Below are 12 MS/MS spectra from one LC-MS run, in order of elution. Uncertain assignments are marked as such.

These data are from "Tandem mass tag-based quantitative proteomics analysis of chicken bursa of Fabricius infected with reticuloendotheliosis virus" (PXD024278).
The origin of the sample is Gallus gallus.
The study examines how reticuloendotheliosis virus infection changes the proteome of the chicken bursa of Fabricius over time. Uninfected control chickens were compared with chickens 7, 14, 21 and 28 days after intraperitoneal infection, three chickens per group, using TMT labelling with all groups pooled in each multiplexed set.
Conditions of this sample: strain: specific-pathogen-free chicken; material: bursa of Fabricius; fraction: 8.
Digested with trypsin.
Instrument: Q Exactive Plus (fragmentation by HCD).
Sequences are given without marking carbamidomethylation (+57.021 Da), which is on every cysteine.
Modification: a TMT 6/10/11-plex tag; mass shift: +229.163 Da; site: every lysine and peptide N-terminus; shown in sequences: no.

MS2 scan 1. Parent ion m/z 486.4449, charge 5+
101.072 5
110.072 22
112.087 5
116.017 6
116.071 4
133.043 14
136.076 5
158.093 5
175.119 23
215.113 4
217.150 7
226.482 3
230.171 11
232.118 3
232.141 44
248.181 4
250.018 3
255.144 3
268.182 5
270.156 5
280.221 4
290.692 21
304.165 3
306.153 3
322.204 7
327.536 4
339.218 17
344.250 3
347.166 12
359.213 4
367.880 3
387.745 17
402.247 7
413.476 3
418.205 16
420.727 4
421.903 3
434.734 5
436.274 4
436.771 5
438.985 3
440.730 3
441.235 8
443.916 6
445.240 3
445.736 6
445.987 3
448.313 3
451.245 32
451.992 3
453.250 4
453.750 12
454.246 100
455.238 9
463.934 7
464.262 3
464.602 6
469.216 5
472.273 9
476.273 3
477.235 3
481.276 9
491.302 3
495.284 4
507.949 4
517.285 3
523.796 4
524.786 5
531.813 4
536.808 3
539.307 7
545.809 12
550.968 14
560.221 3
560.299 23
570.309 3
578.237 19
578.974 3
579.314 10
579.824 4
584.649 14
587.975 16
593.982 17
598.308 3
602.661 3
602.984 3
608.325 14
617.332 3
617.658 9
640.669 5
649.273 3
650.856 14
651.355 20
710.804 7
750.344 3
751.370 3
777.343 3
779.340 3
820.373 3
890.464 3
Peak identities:
y1 +R: 175.119
y2 +G: 232.141
y3 +D: 347.166
y4 +A: 418.205
y5 +C: 578.237
y6 +A: 649.273
y13++: 710.804
y14++ +H: 779.340
b3++ +RPP: 290.692
b4++ +P: 339.218
b5++ +P: 387.745
b6++ +P: 436.274
b12+++: 517.285
b13+++ +E: 560.299
b14++ +T: 890.464
b14+++: 593.982
b15+++ +A: 617.658
y1-NH3: 158.093
y2-NH3: 215.113
y5-H2O: 560.221
H immonium: 110.072
R-NH3 immonium: 112.087
C(cam) immonium: 133.043
cleaved tag: 230.171
Top hit: RPPPPPHGCRPAETACADGR
Confidence: secure
Alternatives: nothing close
Intensity explained: 36%

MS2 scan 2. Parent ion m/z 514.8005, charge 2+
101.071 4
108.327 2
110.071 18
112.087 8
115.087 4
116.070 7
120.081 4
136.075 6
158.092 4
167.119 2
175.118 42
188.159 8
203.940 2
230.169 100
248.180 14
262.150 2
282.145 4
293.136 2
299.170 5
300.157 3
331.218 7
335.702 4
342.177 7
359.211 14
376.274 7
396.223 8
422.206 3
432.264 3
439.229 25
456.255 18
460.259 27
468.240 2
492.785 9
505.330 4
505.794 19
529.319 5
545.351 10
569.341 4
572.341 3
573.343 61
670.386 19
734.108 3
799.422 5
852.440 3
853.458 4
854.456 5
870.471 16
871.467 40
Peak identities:
y1 +R: 175.118
y2 +S: 262.150
y4 +PP: 456.255
y5 +L: 569.341
b1 +E: 359.211
b2 +T: 460.259
b3 +L: 573.343
y1-NH3: 158.092
y3-NH3: 342.177
y4-NH3: 439.229
a1: 331.218
a2: 432.264
a3: 545.351
precursor-H2O++: 505.794
int. PPS: 282.145
R-NH3 immonium: 112.087
cleaved tag: 230.169
Top hit: ETLPPSR
Confidence: probable
Alternatives: nothing close
Intensity explained: 62% | Protein's organism: Gallus gallus

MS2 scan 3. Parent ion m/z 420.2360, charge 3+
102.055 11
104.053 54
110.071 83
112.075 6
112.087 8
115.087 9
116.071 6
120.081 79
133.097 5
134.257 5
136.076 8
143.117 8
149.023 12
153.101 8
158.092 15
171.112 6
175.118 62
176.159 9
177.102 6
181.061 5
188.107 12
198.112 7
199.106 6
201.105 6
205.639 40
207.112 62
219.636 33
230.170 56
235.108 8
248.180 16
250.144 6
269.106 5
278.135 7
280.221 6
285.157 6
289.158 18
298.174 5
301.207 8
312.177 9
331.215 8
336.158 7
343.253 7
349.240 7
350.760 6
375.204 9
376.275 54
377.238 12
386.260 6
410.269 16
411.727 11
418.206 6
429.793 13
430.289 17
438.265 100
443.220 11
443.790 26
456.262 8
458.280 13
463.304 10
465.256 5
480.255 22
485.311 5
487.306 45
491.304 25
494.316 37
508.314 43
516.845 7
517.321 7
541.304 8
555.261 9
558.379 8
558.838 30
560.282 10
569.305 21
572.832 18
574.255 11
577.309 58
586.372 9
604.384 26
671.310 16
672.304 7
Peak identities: -
Top hit: no confident match

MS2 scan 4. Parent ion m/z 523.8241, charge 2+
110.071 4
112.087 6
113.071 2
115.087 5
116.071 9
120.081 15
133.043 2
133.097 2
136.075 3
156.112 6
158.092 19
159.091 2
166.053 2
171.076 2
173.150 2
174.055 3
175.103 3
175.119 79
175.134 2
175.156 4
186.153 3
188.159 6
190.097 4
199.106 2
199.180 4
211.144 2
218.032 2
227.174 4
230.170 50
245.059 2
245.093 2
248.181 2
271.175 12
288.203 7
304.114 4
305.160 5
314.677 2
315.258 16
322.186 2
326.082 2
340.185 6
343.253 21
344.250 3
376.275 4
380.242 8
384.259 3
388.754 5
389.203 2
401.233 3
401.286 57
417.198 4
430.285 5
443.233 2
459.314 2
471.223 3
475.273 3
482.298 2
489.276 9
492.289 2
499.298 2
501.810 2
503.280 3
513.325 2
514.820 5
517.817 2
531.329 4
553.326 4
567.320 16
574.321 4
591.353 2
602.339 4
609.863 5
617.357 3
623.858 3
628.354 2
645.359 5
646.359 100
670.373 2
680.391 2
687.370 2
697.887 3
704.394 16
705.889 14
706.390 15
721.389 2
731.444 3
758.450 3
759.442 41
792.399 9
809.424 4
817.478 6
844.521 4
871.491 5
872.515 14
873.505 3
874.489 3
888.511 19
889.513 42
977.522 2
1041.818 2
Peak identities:
y1 +R: 175.119
y2 +L: 288.203
y3 +L: 401.286
y5 +TD: 617.357
y6 +S: 704.394
b1 +I: 343.253
b2 +S: 430.285
b3 +T: 531.329
b4 +D: 646.359
b5 +L: 759.442
y1-NH3: 158.092
y2-NH3: 271.175
y3-NH3: 384.259
y6-NH3: 687.370
b3-H2O: 513.325
b4-H2O: 628.354
a1: 315.258
a5: 731.444
precursor-H2O++: 514.820
int. LL-CO: 199.180
int. LL: 227.174
int. STD: 304.114
int. STDL: 417.198
R-NH3 immonium: 112.087
cleaved tag: 230.170
Top hit: ISTDLLR
Confidence: favoured
Alternatives: nothing close

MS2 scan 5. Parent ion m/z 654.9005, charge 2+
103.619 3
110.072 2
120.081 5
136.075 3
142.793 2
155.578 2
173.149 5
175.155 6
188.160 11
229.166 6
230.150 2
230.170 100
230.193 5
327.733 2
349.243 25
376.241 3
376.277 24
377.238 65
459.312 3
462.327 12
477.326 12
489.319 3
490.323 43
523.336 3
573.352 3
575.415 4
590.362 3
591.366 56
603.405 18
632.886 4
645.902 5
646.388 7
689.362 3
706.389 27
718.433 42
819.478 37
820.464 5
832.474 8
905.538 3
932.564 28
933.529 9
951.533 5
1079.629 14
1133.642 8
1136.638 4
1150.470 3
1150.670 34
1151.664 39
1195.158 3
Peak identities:
y1 +K: 376.277
y2 +T: 477.326
y3 +N: 591.366
y4 +D: 706.389
y5 +I: 819.478
y6 +I: 932.564
b1 +F: 377.238
b2 +I: 490.323
b3 +I: 603.405
b4 +D: 718.433
b5 +N: 832.474
b6 +T: 933.529
y2-H2O: 459.312
y3-H2O: 573.352
y4-NH3: 689.362
a1: 349.243
a2: 462.327
a3: 575.415
precursor-H2O++: 645.902
precursor-NH3++: 646.388
F immonium: 120.081
cleaved tag: 230.170
Top hit: FIIDNTK
Confidence: probable
Alternatives: nothing close
Intensity explained: 75%

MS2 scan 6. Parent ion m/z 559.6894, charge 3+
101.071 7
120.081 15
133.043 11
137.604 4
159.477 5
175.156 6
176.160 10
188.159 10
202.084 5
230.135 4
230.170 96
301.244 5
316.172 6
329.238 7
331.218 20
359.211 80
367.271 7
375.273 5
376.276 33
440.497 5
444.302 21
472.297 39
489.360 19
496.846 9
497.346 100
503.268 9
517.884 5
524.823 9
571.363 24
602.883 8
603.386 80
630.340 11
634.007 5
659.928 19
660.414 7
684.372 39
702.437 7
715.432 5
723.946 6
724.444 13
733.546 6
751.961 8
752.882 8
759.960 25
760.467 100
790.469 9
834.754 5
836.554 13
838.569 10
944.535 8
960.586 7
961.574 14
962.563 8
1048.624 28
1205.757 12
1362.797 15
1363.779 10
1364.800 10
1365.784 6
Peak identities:
y1 +K: 376.276
y2++ +K: 367.271
y4++ +FI: 497.346
y6 +PD: 1205.757
y6++: 603.386
y7++ +I: 659.928
b1 +E: 359.211
b2 +I: 472.297
b4 +PD: 684.372
b6 +FI: 944.535
a1: 331.218
a2: 444.302
F immonium: 120.081
cleaved tag: 230.170
Top hit: EIPDFIKK
Confidence: favoured
Alternatives: nothing close

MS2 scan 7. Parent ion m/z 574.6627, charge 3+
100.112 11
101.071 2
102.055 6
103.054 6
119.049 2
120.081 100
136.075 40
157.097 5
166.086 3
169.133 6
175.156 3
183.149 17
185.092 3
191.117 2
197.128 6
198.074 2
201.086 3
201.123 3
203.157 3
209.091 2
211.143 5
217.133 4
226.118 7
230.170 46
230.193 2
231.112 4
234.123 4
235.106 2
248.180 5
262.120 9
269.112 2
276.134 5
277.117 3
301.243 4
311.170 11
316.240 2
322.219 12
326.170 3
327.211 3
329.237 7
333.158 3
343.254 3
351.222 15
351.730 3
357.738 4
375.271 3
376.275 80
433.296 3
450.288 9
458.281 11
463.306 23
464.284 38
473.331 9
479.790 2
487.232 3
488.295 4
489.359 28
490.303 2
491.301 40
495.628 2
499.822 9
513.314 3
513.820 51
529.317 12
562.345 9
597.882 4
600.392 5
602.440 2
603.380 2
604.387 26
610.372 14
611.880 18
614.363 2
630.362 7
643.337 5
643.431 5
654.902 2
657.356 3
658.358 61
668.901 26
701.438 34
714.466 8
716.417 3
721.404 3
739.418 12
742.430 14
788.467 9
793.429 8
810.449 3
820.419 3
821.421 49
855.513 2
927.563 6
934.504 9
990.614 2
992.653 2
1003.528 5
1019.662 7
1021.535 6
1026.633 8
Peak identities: -
Top hit: unknown

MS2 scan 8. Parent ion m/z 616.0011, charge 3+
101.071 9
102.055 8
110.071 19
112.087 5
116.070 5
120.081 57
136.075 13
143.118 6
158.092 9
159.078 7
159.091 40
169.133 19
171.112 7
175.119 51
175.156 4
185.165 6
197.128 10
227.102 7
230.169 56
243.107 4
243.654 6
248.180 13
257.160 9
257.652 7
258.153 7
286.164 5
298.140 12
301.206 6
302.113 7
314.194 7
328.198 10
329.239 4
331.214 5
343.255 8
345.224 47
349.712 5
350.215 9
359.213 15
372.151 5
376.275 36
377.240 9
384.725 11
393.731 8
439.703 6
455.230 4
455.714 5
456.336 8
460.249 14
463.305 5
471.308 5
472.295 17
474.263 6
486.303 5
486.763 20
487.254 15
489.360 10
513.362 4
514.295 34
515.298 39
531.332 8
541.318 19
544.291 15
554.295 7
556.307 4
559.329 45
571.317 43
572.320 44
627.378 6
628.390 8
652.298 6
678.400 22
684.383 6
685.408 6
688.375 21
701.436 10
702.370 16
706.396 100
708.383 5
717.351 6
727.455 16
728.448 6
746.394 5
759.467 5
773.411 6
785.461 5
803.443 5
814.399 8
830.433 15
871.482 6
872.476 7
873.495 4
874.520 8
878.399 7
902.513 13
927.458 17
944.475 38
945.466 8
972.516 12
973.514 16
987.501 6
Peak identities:
y1 +R: 175.119
y3 +AV: 345.224
y4 +D: 460.249
y6 +EL: 702.370
y7 +Q: 830.433
y8 +N: 944.475
b1 +E: 359.213
b2 +L: 472.295
b3 +S: 559.329
b4 +F: 706.396
b5 +P: 803.443
b6 +V: 902.513
y1-NH3: 158.092
y2-NH3: 257.160
y3-NH3: 328.198
y5-NH3: 556.307
y8-NH3: 927.458
b3-H2O: 541.318
a1: 331.214
a3: 531.332
a4: 678.400
a6: 874.520
int. NQE: 372.151
Q immonium: 101.071
E immonium: 102.055
R-NH3 immonium: 112.087
F immonium: 120.081
cleaved tag: 230.169
Top hit: ELSFPVNQELDAVR
Confidence: secure
Alternatives: nothing close
Intensity explained: 45% | Protein's organism: Gallus gallus

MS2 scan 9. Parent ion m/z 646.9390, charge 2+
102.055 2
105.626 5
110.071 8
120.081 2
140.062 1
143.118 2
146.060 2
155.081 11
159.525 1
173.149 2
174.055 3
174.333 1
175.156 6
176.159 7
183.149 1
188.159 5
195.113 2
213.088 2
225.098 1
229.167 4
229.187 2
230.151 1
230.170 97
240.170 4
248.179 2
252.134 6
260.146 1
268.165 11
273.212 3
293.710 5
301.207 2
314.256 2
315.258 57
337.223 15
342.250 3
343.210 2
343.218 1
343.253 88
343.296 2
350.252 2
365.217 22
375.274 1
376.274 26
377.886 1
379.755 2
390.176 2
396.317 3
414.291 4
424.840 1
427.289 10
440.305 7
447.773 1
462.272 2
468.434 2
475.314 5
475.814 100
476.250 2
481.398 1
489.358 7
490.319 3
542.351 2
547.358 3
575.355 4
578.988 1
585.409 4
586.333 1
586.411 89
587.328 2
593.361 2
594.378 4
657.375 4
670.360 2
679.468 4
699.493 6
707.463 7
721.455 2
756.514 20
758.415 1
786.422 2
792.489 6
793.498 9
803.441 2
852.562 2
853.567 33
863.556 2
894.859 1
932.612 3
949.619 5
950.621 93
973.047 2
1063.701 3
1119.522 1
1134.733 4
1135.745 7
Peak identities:
y1 +K: 376.274
y2 +L: 489.358
y3 +P: 586.411
y4 +L: 699.493
y4++: 350.252
y5 +G: 756.514
y6 +P: 853.567
y6++: 427.289
y7 +P: 950.621
y7++: 475.814
b1 +L: 343.253
b2 +P: 440.305
b4 +PG: 594.378
b5 +L: 707.463
a1: 315.258
a5: 679.468
int. PG: 155.081
int. PP: 195.113
int. PPG: 252.134
int. PGL: 268.165
int. PPGL: 365.217
int. PPGLP: 462.272
int. PPGLPL: 575.355
cleaved tag: 230.170
Top hit: LPPGLPLK
Confidence: probable
Alternatives: nothing close
Intensity explained: 77%

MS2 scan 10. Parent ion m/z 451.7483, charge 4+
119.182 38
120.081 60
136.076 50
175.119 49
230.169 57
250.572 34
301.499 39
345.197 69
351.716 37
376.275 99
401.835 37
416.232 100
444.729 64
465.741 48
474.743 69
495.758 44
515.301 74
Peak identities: -
Top hit: no reliable match

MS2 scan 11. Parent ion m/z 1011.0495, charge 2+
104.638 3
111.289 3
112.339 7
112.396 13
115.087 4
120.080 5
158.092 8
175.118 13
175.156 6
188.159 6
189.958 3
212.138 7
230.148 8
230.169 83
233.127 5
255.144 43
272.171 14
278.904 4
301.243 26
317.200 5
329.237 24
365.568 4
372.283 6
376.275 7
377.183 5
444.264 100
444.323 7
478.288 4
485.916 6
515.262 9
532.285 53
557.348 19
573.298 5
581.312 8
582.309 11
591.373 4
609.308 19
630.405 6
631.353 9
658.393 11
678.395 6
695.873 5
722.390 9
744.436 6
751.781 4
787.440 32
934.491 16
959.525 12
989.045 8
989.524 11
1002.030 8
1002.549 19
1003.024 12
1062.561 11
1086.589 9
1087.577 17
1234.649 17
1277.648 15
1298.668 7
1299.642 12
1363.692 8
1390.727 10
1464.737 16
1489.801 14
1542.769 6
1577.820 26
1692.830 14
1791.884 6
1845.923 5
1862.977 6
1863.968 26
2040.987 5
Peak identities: -
Top hit: unidentified

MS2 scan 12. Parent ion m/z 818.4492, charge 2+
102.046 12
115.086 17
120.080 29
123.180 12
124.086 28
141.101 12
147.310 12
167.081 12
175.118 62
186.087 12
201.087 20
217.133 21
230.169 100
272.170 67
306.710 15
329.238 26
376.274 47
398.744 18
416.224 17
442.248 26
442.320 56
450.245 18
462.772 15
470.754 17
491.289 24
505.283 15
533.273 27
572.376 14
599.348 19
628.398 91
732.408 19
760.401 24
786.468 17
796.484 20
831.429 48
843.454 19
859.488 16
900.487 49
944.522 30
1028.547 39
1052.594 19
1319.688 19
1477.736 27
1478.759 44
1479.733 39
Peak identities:
y1 +R: 175.118
y3 +QF: 450.245
y11: 1319.688
b3 +SSE: 533.273
b5 +LN: 760.401
b6 +A: 831.429
b7 +I: 944.522
a3: 505.283
a5: 732.408
F immonium: 120.080
cleaved tag: 230.169
Top hit: SSELNAILEQFR
Confidence: probable
Alternatives: nothing close
Intensity explained: 30% | Protein's organism: Gallus gallus